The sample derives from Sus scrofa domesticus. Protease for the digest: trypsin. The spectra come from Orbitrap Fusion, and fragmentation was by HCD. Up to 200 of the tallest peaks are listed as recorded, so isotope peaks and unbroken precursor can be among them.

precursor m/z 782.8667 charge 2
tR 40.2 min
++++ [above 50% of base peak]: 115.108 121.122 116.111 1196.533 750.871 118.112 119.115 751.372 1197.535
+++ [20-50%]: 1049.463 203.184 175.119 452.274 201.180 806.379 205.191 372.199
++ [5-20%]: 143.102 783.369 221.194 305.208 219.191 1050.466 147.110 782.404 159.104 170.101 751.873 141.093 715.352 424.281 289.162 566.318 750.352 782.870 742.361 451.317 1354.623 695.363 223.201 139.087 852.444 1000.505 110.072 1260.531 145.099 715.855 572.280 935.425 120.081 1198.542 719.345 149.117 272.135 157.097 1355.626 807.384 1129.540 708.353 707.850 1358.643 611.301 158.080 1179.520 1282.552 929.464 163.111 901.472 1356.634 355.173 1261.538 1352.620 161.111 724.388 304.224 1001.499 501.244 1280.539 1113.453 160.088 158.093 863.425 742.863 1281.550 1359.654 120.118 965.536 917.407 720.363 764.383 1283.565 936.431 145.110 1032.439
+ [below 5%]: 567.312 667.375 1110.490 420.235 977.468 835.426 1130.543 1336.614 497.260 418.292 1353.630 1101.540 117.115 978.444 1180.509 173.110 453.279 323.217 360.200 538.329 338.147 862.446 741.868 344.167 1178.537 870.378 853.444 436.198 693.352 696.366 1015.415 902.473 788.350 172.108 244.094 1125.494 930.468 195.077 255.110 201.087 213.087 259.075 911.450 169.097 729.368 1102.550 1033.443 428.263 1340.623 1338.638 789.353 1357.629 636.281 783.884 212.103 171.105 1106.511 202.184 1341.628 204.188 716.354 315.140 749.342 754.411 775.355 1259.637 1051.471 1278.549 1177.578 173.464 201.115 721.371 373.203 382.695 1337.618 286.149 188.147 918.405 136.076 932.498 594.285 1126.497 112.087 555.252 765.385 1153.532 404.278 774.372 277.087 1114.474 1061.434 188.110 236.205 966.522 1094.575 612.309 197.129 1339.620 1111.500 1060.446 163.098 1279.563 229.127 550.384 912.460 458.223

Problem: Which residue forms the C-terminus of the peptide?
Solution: The residue is arginine (R).

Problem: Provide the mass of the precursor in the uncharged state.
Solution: From (m/z − 1.00728) × 2 we get 1563.719 Da.

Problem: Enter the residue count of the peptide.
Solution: Its length is 10 residues.

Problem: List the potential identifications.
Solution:
1. (itraq8)-FNESFAEM(ox)NR (0.99)

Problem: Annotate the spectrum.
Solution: 112.087: immonium R-NH3; 115.108: reporter ion; 116.111: reporter ion; 117.115: reporter ion; 118.112: reporter ion; 119.115: reporter ion; 120.118: reporter ion; 121.122: reporter ion; 158.093: y(1)-NH3; 175.119: y(1); 272.135: y(2)-NH3; 289.162: y(2); 372.199: y(3)-CH4SO; 373.203: y(3)-CH4SO iso1; 424.281: a(1); 436.198: y(3); 452.274: b(1); 453.279: b(1) iso1; 538.329: a(2); 566.318: b(2); 572.280: y(5)-CH4SO; 636.281: y(5); 667.375: a(3); 695.363: b(3); 696.366: b(3) iso1; 719.345: y(6)-CH4SO; 750.871: precursor-CH4SO²⁺; 751.372: precursor-CH4SO²⁺ iso1; 751.873: precursor-CH4SO²⁺ iso2; 764.383: b(4)-H2O; 765.385: b(4)-H2O iso1; 782.870: precursor²⁺; 783.369: precursor²⁺ iso1; 806.379: y(7)-CH4SO; 807.384: y(7)-CH4SO iso1; 870.378: y(7); 901.472: a(5); 902.473: a(5) iso1; 911.450: b(5)-H2O; 912.460: b(5)-H2O iso1; 929.464: b(5); 930.468: b(5) iso1; 1000.505: b(6); 1049.463: y(9)-CH4SO; 1050.466: y(9)-CH4SO iso1; 1051.471: y(9)-CH4SO iso2; 1101.540: a(7); 1102.550: a(7) iso1; 1113.453: y(9); 1129.540: b(7); 1130.543: b(7) iso1

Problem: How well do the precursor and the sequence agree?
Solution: Calculated m/z: 782.8720; error: -6.8 ppm.

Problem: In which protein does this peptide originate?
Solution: Cytochrome c oxidase subunit 4 isoform 1, mitochondrial (COX4I1, Q95283), residues 86 to 95; number of other genes with the same peptide: 5.